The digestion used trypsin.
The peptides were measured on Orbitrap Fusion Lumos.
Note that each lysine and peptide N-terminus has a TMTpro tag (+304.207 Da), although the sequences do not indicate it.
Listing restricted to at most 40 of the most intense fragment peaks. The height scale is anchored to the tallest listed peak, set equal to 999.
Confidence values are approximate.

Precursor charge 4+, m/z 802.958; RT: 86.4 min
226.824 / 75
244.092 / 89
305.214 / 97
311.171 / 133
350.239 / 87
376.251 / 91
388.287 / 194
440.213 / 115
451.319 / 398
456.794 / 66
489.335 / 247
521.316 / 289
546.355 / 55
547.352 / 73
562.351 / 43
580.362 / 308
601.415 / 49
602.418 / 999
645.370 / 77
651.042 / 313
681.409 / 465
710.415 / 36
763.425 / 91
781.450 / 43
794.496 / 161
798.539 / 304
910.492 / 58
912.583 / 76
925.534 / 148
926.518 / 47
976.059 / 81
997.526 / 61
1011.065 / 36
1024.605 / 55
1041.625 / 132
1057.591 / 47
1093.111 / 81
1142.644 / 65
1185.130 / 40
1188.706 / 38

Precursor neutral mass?
3207.803 Da = 4 × (m/z − 1.00728).

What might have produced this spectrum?
- AILPVNEFSENKYAVMLTEK [0.99]

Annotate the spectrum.
451.319 = y1, 580.362 = y2, 681.409 = y3, 794.496 = y4, 925.534 = y5, 1024.605 = y6, 645.370 = y11³⁺, 1011.065 = y12²⁺, 376.251 = b1, 489.335 = b2, 602.418 = b3, 798.539 = b5, 912.583 = b6, 1041.625 = b7, 976.059 = b12²⁺, 1057.591 = b13²⁺, 1093.111 = b14²⁺, 1142.644 = b15²⁺, 562.351 = y2-H2O, 244.092 = int. NE, 311.171 = int. PVN, 440.213 = int. PVNE, 547.352 = int. NK, 710.415 = int. NKY, 763.425 = int. SENK, 781.450 = int. NKYA, 305.214 = whole tag

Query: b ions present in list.
b1, b2, b3, b5, b6, b7, b12, b13, b14 and b15.

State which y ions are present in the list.
y1, y2, y3, y4, y5, y6, y11 and y12.

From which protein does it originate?
DNA gyrase subunit A (gyrA, Q6MRR7), residues 600 to 619.

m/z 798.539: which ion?
m/z 798.539 is assigned as b5, that is, the first 5 residues (AILPV), charge 1+.